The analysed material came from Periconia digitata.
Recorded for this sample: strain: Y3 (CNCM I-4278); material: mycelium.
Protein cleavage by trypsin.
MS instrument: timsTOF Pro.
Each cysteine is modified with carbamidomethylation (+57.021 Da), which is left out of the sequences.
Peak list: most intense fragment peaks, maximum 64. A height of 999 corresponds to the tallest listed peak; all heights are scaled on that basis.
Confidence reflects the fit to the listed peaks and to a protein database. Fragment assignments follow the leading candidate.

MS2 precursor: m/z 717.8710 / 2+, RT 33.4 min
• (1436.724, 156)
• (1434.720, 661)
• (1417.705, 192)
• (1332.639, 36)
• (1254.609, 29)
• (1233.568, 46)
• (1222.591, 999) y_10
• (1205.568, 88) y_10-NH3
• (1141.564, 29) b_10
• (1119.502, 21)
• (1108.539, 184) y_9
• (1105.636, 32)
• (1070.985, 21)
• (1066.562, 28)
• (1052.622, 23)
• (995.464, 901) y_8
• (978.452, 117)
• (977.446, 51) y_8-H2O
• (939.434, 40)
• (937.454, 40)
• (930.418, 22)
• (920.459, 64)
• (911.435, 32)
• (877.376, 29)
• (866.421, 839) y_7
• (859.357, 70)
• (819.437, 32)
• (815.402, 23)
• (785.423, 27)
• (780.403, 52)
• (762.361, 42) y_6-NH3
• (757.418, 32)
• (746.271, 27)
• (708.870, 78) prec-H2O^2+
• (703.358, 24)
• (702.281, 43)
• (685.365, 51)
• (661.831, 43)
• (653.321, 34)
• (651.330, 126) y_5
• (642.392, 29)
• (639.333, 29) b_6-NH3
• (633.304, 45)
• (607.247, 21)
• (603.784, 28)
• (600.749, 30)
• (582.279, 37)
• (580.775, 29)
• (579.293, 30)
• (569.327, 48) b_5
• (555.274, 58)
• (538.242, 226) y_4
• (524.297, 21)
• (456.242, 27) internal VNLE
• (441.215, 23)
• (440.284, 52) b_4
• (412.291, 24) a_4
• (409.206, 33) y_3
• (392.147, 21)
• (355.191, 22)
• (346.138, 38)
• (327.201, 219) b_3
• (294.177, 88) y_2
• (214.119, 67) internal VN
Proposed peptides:
1) LVNLESQLEDFK - 99%
Mods: none | Chemical formula: C64H103N15O22 | Monoisotopic mass: 1433.7402 Da | Precursor mass error: -8.9 ppm | Intensity explained: 63% | Cleavages seen: 8 of 11 | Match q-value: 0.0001 | Termini: one end was not made by the enzyme